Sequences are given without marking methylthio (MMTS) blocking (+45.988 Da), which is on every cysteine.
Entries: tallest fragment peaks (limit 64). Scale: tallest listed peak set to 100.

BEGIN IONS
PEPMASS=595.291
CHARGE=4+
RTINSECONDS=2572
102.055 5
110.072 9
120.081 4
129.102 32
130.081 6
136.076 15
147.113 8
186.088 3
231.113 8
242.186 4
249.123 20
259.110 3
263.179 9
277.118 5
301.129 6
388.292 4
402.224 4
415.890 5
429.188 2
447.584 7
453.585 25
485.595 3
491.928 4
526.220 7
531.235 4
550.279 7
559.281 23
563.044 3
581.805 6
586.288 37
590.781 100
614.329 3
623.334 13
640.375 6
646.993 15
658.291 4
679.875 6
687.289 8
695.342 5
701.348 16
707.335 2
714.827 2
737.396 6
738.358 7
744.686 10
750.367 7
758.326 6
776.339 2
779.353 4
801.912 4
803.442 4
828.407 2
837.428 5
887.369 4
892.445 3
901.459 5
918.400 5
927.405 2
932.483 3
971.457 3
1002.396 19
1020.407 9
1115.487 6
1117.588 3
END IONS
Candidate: EFYHQAEDLKGQEYDHLKK [0.99]
Intensity explained: 64%
Cleavages seen: 16 of 18
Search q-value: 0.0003
Protein: J domain-containing protein (POCTA_138.1.T1020132, A0A8S1WTH6)
Observed mass: 2377.135 Da
Residues the ladder does not order: G11-Q12, L17-K18
Annotation: 102.055 [a1], 110.072 [H immonium], 120.081 [F immonium], 129.102 [y1-H2O], 136.076 [Y immonium], 147.113 [y1], 186.088 [int GQ], 242.186 [int LK], 249.123 [a2], 259.110 [b2-H2O], 263.179 [y4 2+], 277.118 [b2], 301.129 [int YH], 388.292 [y3], 402.224 [y6 2+], 415.890 [y10 3+], 429.188 [int YHQ], 453.585 [y11 3+], 491.928 [y12 3+], 550.279 [y9-H2O 2+], 559.281 [y9 2+], 614.329 [y10-H2O 2+], 623.334 [y10 2+], 640.375 [y5], 646.993 [y16 3+], 679.875 [y11 2+], 687.289 [b5-H2O], 701.348 [y17 3+], 714.827 [b12-H2O 2+], 737.396 [y12 2+], 744.686 [b18 3+], 750.367 [y18 3+], 758.326 [b6-H2O], 776.339 [b6], 779.353 [b13-H2O 2+], 801.912 [y13 2+], 803.442 [y6], 837.428 [y14 2+], 887.369 [b7-H2O], 892.445 [y15-H2O 2+], 901.459 [y15 2+], 918.400 [b15-H2O 2+], 927.405 [b15 2+], 932.483 [y7], 1002.396 [b8-H2O], 1020.407 [b8], 1115.487 [b9-H2O]

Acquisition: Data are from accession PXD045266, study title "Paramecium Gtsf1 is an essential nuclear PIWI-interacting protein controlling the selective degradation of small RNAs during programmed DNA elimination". This one is from Paramecium triaurelia. Sample details: strain: 51; material: whole cells; time: about 1.5 h before onset of autogamy; extract: anti-FLAG immunoprecipitation. Digestion enzyme: trypsin. MS instrument: LTQ Orbitrap Elite.